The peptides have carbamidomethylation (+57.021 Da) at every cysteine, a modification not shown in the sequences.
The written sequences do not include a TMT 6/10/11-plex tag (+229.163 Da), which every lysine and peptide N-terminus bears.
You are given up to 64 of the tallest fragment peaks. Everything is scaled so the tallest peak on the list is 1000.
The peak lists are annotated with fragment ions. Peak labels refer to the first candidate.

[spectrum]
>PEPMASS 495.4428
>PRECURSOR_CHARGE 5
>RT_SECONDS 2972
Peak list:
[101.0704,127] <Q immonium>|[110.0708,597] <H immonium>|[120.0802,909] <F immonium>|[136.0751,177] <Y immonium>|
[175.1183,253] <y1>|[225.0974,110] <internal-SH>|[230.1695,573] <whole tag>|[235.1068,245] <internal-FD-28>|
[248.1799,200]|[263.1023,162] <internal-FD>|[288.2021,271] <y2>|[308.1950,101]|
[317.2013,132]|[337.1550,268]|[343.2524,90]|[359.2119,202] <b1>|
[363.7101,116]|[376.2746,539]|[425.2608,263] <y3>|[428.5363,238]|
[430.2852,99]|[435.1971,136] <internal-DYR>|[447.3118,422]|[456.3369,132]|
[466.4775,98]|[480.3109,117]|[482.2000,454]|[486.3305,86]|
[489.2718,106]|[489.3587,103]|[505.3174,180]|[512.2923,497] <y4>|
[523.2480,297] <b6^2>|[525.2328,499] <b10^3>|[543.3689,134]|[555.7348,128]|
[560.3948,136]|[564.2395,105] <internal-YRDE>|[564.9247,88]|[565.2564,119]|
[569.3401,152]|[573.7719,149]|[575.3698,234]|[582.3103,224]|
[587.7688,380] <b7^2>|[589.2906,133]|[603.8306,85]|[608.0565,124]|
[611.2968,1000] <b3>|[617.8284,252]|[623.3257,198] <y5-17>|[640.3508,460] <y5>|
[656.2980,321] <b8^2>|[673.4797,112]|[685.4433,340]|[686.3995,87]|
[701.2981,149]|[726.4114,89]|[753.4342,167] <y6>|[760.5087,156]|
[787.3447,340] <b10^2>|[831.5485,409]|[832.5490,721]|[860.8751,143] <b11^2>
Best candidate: EHDYRDEHFDFIQSHLR
Reliability: 0.50
Not ruled out: EHDYRDEHFDFIQSHIR - 0.50
The sequence fits with Ile and with Leu.

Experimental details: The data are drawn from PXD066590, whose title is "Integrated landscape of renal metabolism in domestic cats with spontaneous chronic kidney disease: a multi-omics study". The sample under study is from Felis catus. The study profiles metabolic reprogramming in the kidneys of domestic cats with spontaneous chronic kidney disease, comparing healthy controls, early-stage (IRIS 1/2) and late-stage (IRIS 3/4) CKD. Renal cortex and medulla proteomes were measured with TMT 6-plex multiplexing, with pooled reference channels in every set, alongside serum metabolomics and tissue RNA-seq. Sample details: material: kidney cortex. Digestion protease: trypsin. Spectra were acquired on Orbitrap Fusion Lumos.